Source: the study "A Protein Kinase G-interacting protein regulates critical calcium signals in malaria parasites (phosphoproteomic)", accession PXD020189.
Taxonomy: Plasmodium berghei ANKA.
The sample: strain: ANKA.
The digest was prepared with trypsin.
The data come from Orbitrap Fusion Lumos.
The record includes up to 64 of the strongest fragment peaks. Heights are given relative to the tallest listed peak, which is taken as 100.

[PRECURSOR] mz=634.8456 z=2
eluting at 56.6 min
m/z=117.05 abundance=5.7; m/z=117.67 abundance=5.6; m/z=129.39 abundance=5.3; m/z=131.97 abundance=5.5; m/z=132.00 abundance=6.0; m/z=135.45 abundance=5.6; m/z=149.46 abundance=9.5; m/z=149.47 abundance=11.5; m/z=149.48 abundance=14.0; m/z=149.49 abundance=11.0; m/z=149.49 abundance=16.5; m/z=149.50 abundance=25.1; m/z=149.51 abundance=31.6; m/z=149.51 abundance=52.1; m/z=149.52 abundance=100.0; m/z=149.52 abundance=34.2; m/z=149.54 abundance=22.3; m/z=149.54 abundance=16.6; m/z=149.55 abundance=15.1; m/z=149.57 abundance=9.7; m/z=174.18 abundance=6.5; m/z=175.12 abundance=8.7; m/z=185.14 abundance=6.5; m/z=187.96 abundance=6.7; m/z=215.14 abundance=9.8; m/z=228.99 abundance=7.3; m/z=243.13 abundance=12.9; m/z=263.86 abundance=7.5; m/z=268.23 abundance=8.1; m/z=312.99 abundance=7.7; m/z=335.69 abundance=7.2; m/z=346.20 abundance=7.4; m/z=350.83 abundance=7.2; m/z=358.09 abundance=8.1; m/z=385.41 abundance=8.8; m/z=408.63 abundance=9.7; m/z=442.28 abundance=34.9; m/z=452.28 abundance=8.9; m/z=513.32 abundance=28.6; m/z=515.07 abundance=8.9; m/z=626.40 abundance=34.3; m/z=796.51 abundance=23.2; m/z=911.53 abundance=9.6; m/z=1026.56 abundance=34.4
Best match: LEDDGLIAPGIR, very strong
Modifications: none; Monoisotopic mass: 1267.6772 Da; Error: -0.4 ppm; Explained intensity: 27%; Cleavages seen: 7 of 11
Fragment assignments:
y1: 175.12
a2: 215.14
b2: 243.13
y4: 442.28
y5: 513.32
y6: 626.40
y8: 796.51
y9: 911.53
y10: 1026.56